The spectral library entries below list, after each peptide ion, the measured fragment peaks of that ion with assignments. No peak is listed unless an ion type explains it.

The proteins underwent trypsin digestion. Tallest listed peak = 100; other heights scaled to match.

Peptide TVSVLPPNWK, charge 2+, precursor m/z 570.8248
129.102 16 y1-H2O
147.113 2 y1
173.128 73 a2
201.123 21 b2
270.146 14 b3-H2O
288.156 7 b3
300.192 2 internal-SVL
309.156 4 internal-PPN
333.194 2 y2
369.213 9 b4-H2O
495.235 3 internal-PPNW
544.289 13 y4
641.340 100 y5
754.425 18 y6
853.495 3 y7
940.525 33 y8
Conf.: 0.99

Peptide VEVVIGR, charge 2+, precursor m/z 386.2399
102.055 6 E immonium
175.119 18 y1
201.122 100 a2
229.118 38 b2
232.140 2 y2
345.225 28 y3
427.267 5 y4-NH3
444.294 70 y4
543.361 74 y5
Conf.: 0.98